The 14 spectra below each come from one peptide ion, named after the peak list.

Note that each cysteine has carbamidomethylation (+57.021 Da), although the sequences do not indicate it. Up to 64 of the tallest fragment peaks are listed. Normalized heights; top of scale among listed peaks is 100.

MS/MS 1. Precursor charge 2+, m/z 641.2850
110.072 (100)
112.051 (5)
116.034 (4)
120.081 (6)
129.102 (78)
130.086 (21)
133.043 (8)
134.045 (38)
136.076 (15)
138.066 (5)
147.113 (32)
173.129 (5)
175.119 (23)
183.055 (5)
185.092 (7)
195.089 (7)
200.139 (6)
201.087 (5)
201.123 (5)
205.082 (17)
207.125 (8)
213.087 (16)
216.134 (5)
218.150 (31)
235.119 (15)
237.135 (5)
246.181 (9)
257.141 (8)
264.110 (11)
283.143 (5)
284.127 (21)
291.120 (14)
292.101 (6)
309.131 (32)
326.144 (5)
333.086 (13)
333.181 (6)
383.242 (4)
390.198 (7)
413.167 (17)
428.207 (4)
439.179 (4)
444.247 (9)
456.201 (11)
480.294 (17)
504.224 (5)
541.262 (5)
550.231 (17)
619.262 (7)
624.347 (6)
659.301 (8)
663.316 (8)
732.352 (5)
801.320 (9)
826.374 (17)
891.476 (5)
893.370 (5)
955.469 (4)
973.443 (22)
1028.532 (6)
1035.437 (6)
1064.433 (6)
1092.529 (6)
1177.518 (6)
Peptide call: NGHFYICGDAK (firm)
Error: -4.2 ppm
Explained intensity: 59%
Bonds covered: 8 of 10
Identified fragments: 147.113 y1; 218.150 y2; 333.181 y3; 390.198 y4; 550.231 y5; 663.316 y6; 826.374 y7; 973.443 y8; 309.131 b3; 456.201 b4; 619.262 b5; 732.352 b6; 1064.433 b9; 129.102 y1-H2O; 130.086 y1-NH3; 200.139 y2-H2O; 201.123 y2-NH3; 291.120 b3-H2O; 292.101 b3-NH3; 439.179 b4-NH3; 428.207 a4; 195.089 internal GH; 333.086 internal CGD; 110.072 immonium H; 120.081 immonium F; 133.043 immonium C(cam); 136.076 immonium Y

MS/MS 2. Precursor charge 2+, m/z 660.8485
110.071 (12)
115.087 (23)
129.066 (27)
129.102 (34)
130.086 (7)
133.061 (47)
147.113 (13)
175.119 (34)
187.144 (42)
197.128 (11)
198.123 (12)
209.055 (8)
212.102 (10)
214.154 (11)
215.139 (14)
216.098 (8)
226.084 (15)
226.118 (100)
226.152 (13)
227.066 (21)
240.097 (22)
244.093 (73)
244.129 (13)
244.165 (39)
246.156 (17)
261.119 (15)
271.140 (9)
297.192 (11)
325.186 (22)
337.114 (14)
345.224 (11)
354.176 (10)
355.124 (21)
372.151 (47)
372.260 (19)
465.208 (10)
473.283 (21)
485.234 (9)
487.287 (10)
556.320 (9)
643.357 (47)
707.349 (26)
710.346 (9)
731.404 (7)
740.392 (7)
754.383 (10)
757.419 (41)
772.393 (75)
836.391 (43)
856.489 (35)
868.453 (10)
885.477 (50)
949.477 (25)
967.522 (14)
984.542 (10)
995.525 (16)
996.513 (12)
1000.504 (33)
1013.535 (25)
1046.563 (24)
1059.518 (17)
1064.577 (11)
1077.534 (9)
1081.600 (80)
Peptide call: (-17.03)-QQPQVNGVDKPK (firm)
Error: -0.7 ppm
Explained intensity: 29%
Bonds covered: 8 of 11
Identified fragments: 147.113 y1; 244.165 y2; 372.260 y3; 487.287 y4; 757.419 y7; 856.489 y8; 984.542 y9; 1081.600 y10; 240.097 b2; 465.208 b4; 1077.534 b10; 129.102 y1-H2O; 130.086 y1-NH3; 740.392 y7-NH3; 967.522 y9-NH3; 1064.577 y10-NH3; 1059.518 b10-H2O; 212.102 a2; 271.140 internal VNG; 325.186 internal PQV; 354.176 internal QPQ

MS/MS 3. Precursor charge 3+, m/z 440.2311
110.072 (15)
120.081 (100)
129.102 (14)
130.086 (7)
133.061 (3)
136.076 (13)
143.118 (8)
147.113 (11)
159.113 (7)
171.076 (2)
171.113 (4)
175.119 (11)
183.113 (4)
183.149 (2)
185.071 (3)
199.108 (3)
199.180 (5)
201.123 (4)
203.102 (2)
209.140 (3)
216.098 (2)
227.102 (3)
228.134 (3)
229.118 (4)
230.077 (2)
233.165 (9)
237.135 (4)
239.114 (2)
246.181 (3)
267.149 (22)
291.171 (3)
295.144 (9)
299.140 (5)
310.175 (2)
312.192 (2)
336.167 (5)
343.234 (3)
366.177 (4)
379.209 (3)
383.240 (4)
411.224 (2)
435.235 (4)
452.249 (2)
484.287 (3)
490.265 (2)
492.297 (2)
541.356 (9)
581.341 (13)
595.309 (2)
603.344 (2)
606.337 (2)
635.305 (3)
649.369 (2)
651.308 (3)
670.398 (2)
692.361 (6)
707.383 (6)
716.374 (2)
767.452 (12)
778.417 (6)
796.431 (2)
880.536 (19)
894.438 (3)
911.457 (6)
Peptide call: FFIDNTPTHVK (firm)
Error: -0.2 ppm
Explained intensity: 60%
Bonds covered: 8 of 10
Identified fragments: 147.113 y1; 246.181 y2; 383.240 y3; 484.287 y4; 581.341 y5; 291.171 y5++; 796.431 y7; 911.457 y8; 295.144 b2; 129.102 y1-H2O; 130.086 y1-NH3; 778.417 y7-H2O; 894.438 y8-NH3; 267.149 a2; 171.113 internal TP-CO; 199.108 internal TP; 201.123 internal ID-CO; 209.140 internal HV-CO; 216.098 internal NT; 229.118 internal ID; 230.077 internal DN; 237.135 internal HV; 239.114 internal TH; 336.167 internal PTH; 435.235 internal PTHV; 110.072 immonium H; 120.081 immonium F

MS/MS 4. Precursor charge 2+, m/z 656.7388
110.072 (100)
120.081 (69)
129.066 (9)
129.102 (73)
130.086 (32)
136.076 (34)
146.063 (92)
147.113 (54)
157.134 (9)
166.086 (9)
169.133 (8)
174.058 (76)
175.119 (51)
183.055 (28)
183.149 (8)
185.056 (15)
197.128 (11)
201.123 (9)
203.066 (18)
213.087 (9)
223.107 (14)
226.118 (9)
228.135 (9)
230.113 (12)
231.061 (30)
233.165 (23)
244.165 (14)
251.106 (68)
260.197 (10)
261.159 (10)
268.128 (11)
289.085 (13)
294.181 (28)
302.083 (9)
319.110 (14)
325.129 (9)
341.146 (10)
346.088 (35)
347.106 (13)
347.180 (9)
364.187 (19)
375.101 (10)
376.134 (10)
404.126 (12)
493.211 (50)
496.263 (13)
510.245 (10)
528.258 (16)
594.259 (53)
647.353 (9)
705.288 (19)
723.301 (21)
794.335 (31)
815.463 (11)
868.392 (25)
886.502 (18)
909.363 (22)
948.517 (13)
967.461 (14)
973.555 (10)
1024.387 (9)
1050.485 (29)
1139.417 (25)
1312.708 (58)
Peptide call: ADCGSDCGWER (good)
Error: +1.7 ppm
Explained intensity: 7%
Bonds covered: 3 of 10
Identified fragments: 175.119 y1; 909.363 y7; 347.106 b3; 404.126 b4; 319.110 a3

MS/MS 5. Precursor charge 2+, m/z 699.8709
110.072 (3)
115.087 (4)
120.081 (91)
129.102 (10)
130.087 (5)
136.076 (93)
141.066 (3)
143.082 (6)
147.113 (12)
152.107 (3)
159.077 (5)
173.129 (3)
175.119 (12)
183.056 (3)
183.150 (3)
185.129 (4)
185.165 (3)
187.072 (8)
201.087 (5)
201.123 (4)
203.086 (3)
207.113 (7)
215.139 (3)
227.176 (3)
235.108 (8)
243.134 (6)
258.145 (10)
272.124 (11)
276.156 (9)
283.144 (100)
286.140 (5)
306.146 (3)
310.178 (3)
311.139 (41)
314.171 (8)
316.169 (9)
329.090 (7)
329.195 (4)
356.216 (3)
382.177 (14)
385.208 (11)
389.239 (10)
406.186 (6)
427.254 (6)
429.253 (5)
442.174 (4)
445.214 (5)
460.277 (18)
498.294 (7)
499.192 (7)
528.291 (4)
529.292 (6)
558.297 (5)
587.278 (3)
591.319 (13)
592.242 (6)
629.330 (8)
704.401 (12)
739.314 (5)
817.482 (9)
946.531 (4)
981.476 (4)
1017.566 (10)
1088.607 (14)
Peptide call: FYAAELLMALEK (firm)
Error: +0.6 ppm
Explained intensity: 82%
Bonds covered: 10 of 11
Identified fragments: 147.113 y1; 276.156 y2; 389.239 y3; 460.277 y4; 591.319 y5; 704.401 y6; 817.482 y7; 946.531 y8; 1017.566 y9; 1088.607 y10; 311.139 b2; 382.177 b3; 129.102 y1-H2O; 130.087 y1-NH3; 258.145 y2-H2O; 283.144 a2; 115.087 internal AA-CO; 143.082 internal AA; 185.129 internal AL; 201.087 internal AE; 203.086 internal MA; 207.113 internal YA-CO; 215.139 internal EL-CO; 227.176 internal LL; 235.108 internal YA; 243.134 internal EL; 272.124 internal AAE; 306.146 internal YAA; 314.171 internal AEL; 316.169 internal LMA; 356.216 internal ELL; 385.208 internal AAEL; 427.254 internal AELL; 429.253 internal LLMA; 445.214 internal MALE; 120.081 immonium F; 136.076 immonium Y

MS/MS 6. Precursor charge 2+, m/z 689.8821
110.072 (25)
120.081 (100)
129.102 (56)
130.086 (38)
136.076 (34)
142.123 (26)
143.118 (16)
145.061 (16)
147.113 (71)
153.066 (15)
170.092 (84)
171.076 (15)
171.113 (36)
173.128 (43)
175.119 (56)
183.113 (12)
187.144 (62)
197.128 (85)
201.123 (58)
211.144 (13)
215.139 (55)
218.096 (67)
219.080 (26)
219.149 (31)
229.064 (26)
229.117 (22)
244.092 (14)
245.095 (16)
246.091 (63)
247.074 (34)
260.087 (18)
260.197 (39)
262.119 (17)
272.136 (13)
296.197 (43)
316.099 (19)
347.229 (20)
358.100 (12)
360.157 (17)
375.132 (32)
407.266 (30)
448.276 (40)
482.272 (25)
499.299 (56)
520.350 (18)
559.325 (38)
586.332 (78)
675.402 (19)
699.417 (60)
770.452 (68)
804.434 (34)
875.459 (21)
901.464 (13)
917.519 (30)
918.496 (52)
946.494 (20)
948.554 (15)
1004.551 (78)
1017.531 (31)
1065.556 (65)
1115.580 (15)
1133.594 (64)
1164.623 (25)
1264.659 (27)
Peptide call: ITVFNENITSLK (firm)
Error: -0.5 ppm
Explained intensity: 33%
Bonds covered: 8 of 11
Identified fragments: 147.113 y1; 260.197 y2; 347.229 y3; 448.276 y4; 675.402 y6; 918.496 y8; 1065.556 y9; 1164.623 y10; 215.139 b2; 129.102 y1-H2O; 130.086 y1-NH3; 901.464 y8-NH3; 197.128 b2-H2O; 296.197 b3-H2O; 187.144 a2; 120.081 immonium F

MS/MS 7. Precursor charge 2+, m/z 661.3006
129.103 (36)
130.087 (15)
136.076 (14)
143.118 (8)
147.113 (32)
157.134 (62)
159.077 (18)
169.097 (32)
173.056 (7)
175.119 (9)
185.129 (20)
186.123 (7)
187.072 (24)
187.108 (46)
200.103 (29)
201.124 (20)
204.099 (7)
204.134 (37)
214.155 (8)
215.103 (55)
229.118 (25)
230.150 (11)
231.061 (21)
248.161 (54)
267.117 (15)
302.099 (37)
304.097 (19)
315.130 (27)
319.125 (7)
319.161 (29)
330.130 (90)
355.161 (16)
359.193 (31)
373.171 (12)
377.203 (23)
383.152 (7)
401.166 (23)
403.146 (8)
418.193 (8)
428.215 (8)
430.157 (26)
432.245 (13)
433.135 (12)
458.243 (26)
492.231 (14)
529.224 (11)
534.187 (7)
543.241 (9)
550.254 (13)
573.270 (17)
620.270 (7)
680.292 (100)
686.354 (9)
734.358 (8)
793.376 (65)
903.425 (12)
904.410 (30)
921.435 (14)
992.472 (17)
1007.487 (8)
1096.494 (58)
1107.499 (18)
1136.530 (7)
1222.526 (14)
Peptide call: VDDAQIMGDETK (firm)
Error: -0.1 ppm
Explained intensity: 65%
Bonds covered: 10 of 11
Identified fragments: 147.113 y1; 248.161 y2; 377.203 y3; 492.231 y4; 680.292 y6; 793.376 y7; 921.435 y8; 992.472 y9; 1107.499 y10; 1222.526 y11; 215.103 b2; 330.130 b3; 401.166 b4; 529.224 b5; 129.103 y1-H2O; 130.087 y1-NH3; 230.150 y2-H2O; 359.193 y3-H2O; 903.425 y8-H2O; 904.410 y8-NH3; 383.152 b4-H2O; 187.108 a2; 373.171 a4; 159.077 internal DA-CO; 173.056 internal GD; 187.072 internal DA; 200.103 internal AQ; 231.061 internal DD; 302.099 internal DDA; 304.097 internal MGD; 315.130 internal DAQ; 403.146 internal GDET; 428.215 internal DAQI; 430.157 internal DDAQ

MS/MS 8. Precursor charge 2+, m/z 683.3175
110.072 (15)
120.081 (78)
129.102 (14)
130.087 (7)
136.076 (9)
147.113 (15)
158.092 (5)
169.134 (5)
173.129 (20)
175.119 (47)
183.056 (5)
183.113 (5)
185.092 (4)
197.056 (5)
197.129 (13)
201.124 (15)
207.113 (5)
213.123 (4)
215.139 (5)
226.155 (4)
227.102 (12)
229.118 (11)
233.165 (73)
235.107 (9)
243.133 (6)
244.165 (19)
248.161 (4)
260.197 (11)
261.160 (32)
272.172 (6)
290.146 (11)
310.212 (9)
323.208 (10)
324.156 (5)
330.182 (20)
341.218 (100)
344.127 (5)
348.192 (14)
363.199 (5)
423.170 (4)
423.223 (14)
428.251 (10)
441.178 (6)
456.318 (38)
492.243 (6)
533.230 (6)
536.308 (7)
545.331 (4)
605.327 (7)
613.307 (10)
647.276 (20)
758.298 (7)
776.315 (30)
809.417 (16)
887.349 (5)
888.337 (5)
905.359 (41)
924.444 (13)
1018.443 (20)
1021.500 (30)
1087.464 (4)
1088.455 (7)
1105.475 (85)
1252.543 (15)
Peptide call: IFSLEENNEDR (firm)
Error: -0.3 ppm
Explained intensity: 55%
Bonds covered: 9 of 10
Identified fragments: 175.119 y1; 290.146 y2; 533.230 y4; 647.276 y5; 776.315 y6; 905.359 y7; 1018.443 y8; 1105.475 y9; 1252.543 y10; 261.160 b2; 348.192 b3; 158.092 y1-NH3; 887.349 y7-H2O; 888.337 y7-NH3; 1087.464 y9-H2O; 1088.455 y9-NH3; 330.182 b3-H2O; 233.165 a2; 173.129 internal SL-CO; 183.113 internal SL-H2O; 201.124 internal SL; 207.113 internal FS-CO; 215.139 internal LE-CO; 235.107 internal FS; 243.133 internal LE; 120.081 immonium F

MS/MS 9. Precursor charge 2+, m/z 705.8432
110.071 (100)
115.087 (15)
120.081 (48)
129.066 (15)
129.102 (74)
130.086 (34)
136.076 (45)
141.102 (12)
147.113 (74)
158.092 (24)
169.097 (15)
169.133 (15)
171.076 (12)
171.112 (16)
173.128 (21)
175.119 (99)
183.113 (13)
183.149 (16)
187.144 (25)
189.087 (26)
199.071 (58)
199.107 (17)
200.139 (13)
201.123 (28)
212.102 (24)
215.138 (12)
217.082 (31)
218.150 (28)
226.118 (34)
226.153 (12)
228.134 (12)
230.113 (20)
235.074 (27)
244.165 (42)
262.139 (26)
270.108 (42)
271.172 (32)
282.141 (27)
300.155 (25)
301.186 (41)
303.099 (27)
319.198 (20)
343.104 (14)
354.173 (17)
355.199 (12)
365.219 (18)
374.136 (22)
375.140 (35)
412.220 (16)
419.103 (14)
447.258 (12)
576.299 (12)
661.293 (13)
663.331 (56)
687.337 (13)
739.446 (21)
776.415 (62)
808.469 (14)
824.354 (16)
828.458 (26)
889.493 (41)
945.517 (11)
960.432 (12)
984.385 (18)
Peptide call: DTASM(+15.99)ILSEQTAK (firm)
Error: +0.7 ppm
Explained intensity: 37%
Bonds covered: 9 of 12
Identified fragments: 147.113 y1; 218.150 y2; 319.198 y3; 447.258 y4; 576.299 y5; 663.331 y6; 776.415 y7; 889.493 y8; 217.082 b2; 129.102 y1-H2O; 130.086 y1-NH3; 200.139 y2-H2O; 201.123 y2-NH3; 301.186 y3-H2O; 199.071 b2-H2O; 270.108 b3-H2O; 189.087 a2

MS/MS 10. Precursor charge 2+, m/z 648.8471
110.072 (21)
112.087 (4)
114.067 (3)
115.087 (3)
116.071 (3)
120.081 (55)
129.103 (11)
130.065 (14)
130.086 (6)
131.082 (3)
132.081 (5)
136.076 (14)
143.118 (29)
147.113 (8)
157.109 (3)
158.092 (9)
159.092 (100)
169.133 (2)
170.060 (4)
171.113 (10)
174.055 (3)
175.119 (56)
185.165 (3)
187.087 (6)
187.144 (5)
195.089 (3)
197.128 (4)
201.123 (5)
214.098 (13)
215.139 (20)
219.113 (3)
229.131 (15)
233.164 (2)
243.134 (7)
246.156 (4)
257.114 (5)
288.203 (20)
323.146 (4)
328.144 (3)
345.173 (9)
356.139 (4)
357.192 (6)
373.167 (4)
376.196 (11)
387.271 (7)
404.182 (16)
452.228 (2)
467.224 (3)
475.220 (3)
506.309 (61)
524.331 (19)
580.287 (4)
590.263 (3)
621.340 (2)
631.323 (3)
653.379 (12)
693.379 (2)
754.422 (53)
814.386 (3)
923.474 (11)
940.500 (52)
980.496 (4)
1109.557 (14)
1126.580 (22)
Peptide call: AVWWTEHVLR (firm)
Error: +1.7 ppm
Explained intensity: 57%
Bonds covered: 8 of 9
Identified fragments: 175.119 y1; 288.203 y2; 387.271 y3; 524.331 y4; 653.379 y5; 754.422 y6; 940.500 y7; 1126.580 y8; 171.113 b2; 357.192 b3; 157.109 y1-H2O; 158.092 y1-NH3; 923.474 y7-NH3; 1109.557 y8-NH3; 143.118 a2; 345.173 internal WW-CO; 373.167 internal WW; 467.224 internal TEHV; 110.072 immonium H; 112.087 immonium R-NH3; 159.092 immonium W

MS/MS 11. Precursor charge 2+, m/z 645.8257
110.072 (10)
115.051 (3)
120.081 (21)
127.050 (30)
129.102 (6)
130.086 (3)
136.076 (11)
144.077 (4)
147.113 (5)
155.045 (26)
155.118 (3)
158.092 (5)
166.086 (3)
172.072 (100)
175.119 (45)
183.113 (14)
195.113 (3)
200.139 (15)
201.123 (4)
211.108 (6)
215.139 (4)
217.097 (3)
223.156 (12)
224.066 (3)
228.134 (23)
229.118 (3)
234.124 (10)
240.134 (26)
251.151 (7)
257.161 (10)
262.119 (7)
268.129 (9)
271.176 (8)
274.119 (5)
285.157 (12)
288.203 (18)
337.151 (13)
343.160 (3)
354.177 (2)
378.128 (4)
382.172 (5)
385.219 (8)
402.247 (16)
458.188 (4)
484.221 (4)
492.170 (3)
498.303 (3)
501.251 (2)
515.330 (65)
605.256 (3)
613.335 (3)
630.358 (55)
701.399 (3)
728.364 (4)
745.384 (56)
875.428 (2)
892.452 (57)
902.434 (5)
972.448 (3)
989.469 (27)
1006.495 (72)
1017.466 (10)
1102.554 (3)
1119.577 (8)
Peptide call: GNINFDDLNIR (firm)
Error: +0.3 ppm
Explained intensity: 78%
Bonds covered: 9 of 10
Identified fragments: 175.119 y1; 288.203 y2; 402.247 y3; 515.330 y4; 630.358 y5; 745.384 y6; 892.452 y7; 1006.495 y8; 1119.577 y9; 172.072 b2; 285.157 b3; 158.092 y1-NH3; 271.176 y2-NH3; 385.219 y3-NH3; 498.303 y4-NH3; 613.335 y5-NH3; 728.364 y6-NH3; 875.428 y7-NH3; 989.469 y8-NH3; 1102.554 y9-NH3; 155.045 b2-NH3; 268.129 b3-NH3; 382.172 b4-NH3; 144.077 a2; 257.161 a3; 200.139 internal NI-CO; 201.123 internal DL-CO; 228.134 internal NI; 229.118 internal DL; 234.124 internal NF-CO; 262.119 internal NF; 343.160 internal DLN; 378.128 internal FDD; 458.188 internal DDLN; 492.170 internal NFDD; 120.081 immonium F

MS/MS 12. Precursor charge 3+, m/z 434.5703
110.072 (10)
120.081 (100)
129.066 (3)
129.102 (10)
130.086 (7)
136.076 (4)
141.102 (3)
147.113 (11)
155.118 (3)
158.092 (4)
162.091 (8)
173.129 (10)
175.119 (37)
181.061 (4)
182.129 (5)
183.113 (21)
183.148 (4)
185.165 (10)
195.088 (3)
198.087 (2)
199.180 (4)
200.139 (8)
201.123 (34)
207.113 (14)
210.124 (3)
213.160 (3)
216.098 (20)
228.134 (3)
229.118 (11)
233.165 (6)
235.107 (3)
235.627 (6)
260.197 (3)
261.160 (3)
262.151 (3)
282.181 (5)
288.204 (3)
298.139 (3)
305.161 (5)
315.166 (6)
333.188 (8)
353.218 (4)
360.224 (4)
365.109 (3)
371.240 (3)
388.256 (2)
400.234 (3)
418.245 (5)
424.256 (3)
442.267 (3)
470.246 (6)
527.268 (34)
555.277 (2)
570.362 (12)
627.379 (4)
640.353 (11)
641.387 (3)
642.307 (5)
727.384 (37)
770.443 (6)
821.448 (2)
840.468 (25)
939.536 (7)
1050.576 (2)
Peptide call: FSQVLSIGHASR (firm)
Error: +0.2 ppm
Explained intensity: 71%
Bonds covered: 10 of 11
Identified fragments: 175.119 y1; 262.151 y2; 333.188 y3; 470.246 y4; 235.627 y4++; 527.268 y5; 640.353 y6; 727.384 y7; 840.468 y8; 939.536 y9; 235.107 b2; 158.092 y1-NH3; 1050.576 y10-NH3; 207.113 a2; 173.129 internal LS-CO; 183.113 internal LS-H2O; 185.165 internal VL-CO; 195.088 internal GH; 198.087 internal SQ-H2O; 200.139 internal QV-CO; 201.123 internal LS; 213.160 internal VL; 216.098 internal SQ; 228.134 internal QV; 315.166 internal SQV; 110.072 immonium H; 120.081 immonium F

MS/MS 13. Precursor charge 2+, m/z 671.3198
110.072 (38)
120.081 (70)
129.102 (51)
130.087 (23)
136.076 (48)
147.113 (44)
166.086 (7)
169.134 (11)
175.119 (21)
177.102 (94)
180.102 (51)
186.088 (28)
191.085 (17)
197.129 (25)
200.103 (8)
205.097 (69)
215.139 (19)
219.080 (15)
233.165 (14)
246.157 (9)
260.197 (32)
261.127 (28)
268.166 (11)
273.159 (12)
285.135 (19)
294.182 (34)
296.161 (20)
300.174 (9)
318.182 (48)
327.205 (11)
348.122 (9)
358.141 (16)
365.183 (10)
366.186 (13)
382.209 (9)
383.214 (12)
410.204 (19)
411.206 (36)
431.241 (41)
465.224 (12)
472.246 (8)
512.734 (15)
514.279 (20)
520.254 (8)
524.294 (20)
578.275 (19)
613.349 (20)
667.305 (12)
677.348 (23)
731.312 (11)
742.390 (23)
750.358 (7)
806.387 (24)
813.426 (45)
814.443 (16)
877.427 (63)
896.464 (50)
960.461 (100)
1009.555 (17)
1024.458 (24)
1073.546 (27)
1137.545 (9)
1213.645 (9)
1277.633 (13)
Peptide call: GFIM(+15.99)AEVM(+15.99)HFK (firm)
Error: -0.5 ppm
Explained intensity: 62%
Bonds covered: 9 of 10
Identified fragments: 147.113 y1; 294.182 y2; 431.241 y3; 578.275 y4; 677.348 y5; 806.387 y6; 877.427 y7; 1024.458 y8; 512.734 y8++; 1137.545 y9; 205.097 b2; 318.182 b3; 129.102 y1-H2O; 130.087 y1-NH3; 514.279 y4-CH4SO; 613.349 y5-CH4SO; 742.390 y6-CH4SO; 813.426 y7-CH4SO; 960.461 y8-CH4SO; 1073.546 y9-CH4SO; 300.174 b3-H2O; 177.102 a2; 191.085 internal M(+15.99)A-CO; 219.080 internal M(+15.99)A; 261.127 internal IM(+15.99); 285.135 internal HF; 348.122 internal M(+15.99)AE; 110.072 immonium H; 120.081 immonium F

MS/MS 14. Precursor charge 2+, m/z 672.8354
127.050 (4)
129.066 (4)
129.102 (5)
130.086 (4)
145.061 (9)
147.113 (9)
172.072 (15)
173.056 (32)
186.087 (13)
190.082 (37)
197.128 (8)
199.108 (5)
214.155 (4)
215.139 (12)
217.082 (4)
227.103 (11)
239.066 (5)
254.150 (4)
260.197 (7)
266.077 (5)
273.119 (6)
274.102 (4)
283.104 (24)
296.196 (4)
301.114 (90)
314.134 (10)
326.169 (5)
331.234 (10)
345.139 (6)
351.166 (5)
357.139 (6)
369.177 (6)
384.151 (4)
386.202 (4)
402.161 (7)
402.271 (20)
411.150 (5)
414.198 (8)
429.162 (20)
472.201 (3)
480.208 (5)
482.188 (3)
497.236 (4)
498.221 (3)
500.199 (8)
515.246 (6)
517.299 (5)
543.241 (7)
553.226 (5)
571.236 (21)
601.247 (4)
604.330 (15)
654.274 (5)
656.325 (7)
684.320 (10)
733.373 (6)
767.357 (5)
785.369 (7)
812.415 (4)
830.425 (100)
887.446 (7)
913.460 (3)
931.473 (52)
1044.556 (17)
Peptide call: DGQITPESDAALK (firm)
Error: -0.5 ppm
Explained intensity: 75%
Bonds covered: 11 of 12
Identified fragments: 147.113 y1; 260.197 y2; 331.234 y3; 402.271 y4; 517.299 y5; 604.330 y6; 733.373 y7; 830.425 y8; 931.473 y9; 1044.556 y10; 173.056 b2; 301.114 b3; 414.198 b4; 515.246 b5; 129.102 y1-H2O; 130.086 y1-NH3; 812.415 y8-H2O; 913.460 y9-H2O; 283.104 b3-H2O; 497.236 b5-H2O; 498.221 b5-NH3; 145.061 a2; 273.119 a3; 386.202 a4; 186.087 internal GQ; 197.128 internal IT-H2O; 199.108 internal TP; 215.139 internal IT; 217.082 internal ES; 227.103 internal PE; 274.102 internal SDA; 314.134 internal PES; 345.139 internal SDAA; 429.162 internal PESD; 500.199 internal PESDA; 571.236 internal PESDAA

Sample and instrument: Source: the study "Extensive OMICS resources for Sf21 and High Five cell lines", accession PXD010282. Species in the dataset: Spodoptera frugiperda and Trichoplusia ni. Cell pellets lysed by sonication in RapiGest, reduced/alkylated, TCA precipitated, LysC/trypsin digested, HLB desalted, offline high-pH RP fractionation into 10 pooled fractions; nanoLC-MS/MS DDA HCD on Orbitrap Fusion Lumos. The proteins underwent trypsin digestion. Multiply charged fragments may be listed at their singly charged m/z, since the data were charge-deconvoluted.